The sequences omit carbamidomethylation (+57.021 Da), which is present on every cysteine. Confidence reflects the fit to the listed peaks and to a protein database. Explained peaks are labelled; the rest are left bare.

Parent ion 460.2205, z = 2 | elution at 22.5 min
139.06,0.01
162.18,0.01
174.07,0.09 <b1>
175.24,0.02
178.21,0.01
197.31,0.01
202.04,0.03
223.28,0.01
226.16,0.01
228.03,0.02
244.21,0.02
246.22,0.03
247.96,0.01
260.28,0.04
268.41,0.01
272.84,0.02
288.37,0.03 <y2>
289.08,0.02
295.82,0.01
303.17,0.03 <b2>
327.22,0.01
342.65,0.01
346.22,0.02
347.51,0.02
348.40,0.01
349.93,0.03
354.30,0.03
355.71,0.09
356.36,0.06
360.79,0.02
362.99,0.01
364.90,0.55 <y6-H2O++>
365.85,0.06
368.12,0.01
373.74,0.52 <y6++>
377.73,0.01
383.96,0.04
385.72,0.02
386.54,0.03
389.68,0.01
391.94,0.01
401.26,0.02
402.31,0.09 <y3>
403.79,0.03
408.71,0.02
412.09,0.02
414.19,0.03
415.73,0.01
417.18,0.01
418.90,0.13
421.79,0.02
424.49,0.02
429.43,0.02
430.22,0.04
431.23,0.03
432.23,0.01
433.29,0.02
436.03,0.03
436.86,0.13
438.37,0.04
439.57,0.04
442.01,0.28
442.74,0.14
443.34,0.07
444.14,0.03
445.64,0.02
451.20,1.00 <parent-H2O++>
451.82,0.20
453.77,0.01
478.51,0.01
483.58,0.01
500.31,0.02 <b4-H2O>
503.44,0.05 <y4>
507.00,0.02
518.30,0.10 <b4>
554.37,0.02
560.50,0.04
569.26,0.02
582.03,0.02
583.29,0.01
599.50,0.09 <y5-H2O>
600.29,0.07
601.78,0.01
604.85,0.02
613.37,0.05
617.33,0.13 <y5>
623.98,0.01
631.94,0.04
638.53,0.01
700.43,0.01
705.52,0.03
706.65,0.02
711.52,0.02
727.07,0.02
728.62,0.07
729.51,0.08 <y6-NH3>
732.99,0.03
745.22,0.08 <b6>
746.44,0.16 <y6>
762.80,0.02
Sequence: [+42.0106]-MENTNLR (near certain)
Mass error: +3.8 ppm | Explained intensity: 52% | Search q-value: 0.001 | Protein match: Inosine-5'-monophosphate dehydrogenase (P50098) | Organism: Trypanosoma brucei | Precursor neutral mass: 918.426 Da

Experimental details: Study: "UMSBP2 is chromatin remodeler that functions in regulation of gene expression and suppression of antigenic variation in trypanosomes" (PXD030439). Sample from Trypanosoma brucei. Recorded for this sample: material: cell lysate; treatment: affinity pull-down with TbUMSBP2 bait; extract: high-salt eluate, SDS-PAGE gel band, tryptic digest. The peptides result from digestion with trypsin. Mass spectrometer LTQ Orbitrap, fragmentation CID. Fragment masses are of low resolution, good to about 0.5 m/z.